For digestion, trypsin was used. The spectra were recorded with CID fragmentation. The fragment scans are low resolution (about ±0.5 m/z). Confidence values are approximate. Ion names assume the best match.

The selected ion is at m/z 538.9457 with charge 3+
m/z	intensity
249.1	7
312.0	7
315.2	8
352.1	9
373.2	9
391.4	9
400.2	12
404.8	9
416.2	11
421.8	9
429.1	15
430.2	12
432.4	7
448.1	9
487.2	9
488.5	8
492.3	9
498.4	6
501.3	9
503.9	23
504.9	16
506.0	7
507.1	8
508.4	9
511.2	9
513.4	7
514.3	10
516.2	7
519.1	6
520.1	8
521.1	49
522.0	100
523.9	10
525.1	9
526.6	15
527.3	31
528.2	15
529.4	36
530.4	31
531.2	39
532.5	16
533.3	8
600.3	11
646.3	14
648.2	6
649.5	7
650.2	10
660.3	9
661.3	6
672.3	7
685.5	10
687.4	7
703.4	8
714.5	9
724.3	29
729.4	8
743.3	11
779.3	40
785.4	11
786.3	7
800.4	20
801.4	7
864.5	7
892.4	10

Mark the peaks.
  416.2 y4
  531.2 y5
  703.4 y7
  352.1 y7++
  646.3 y12++
  743.3 y14++
  492.3 b9++
  600.3 b11++
  650.2 b12++
  685.5 b13++
  513.4 y5-H2O
  514.3 y5-NH3
  391.4 b7-H2O++

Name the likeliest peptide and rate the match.
EGHFNTLIATDVAAR
Assignment confidence: near certain, 99%

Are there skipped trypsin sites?
Zero.

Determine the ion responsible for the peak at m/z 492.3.
m/z 492.3 is b9++: the first 9 residues (EGHFNTLIA), charge 2+.

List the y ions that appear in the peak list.
y4, y5, y7, y12 and y14.